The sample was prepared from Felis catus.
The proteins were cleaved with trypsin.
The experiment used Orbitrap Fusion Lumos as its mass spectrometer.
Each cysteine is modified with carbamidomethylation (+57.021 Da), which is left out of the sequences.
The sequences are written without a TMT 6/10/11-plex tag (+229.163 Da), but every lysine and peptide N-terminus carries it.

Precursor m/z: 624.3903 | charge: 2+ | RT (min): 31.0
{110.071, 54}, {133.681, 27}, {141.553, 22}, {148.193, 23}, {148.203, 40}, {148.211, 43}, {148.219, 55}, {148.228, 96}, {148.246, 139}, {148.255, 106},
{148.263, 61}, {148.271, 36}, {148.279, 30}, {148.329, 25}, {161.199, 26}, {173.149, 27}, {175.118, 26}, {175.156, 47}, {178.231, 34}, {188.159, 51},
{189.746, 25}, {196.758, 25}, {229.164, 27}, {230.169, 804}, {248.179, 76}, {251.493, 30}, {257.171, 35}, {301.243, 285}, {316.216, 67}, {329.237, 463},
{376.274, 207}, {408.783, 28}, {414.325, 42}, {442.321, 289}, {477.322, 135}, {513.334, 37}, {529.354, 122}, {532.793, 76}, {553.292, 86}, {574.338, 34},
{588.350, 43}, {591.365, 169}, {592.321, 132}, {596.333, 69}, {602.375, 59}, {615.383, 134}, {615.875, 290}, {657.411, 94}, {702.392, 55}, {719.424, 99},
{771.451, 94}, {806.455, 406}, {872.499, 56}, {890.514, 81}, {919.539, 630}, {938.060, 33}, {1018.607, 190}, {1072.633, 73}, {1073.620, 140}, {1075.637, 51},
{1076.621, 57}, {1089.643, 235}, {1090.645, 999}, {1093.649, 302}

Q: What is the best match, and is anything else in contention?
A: VLSQNTK (confidence 0.99)

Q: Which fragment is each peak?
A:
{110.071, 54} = ?, {133.681, 27} = ?, {141.553, 22} = ?, {148.193, 23} = ?, {148.203, 40} = ?, {148.211, 43} = ?, {148.219, 55} = ?, {148.228, 96} = ?, {148.246, 139} = ?, {148.255, 106} = ?,
{148.263, 61} = ?, {148.271, 36} = ?, {148.279, 30} = ?, {148.329, 25} = ?, {161.199, 26} = ?, {173.149, 27} = ?, {175.118, 26} = ?, {175.156, 47} = ?, {178.231, 34} = ?, {188.159, 51} = ?,
{189.746, 25} = ?, {196.758, 25} = ?, {229.164, 27} = ?, {230.169, 804} = cleaved tag, {248.179, 76} = ?, {251.493, 30} = ?, {257.171, 35} = ?, {301.243, 285} = a1, {316.216, 67} = ?, {329.237, 463} = b1,
{376.274, 207} = y1, {408.783, 28} = ?, {414.325, 42} = a2, {442.321, 289} = b2, {477.322, 135} = y2, {513.334, 37} = ?, {529.354, 122} = b3, {532.793, 76} = ?, {553.292, 86} = ?, {574.338, 34} = y3-NH3,
{588.350, 43} = ?, {591.365, 169} = y3, {592.321, 132} = ?, {596.333, 69} = ?, {602.375, 59} = ?, {615.383, 134} = parent-H2O++, {615.875, 290} = parent-NH3++, {657.411, 94} = b4, {702.392, 55} = y4-NH3, {719.424, 99} = y4,
{771.451, 94} = b5, {806.455, 406} = y5, {872.499, 56} = b6, {890.514, 81} = ?, {919.539, 630} = y6, {938.060, 33} = ?, {1018.607, 190} = ?, {1072.633, 73} = ?, {1073.620, 140} = ?, {1075.637, 51} = ?,
{1076.621, 57} = ?, {1089.643, 235} = ?, {1090.645, 999} = ?, {1093.649, 302} = ?

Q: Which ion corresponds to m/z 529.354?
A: The ion observed at m/z 529.354 is b3. It represents the first 3 residues (VLS), charge 1+.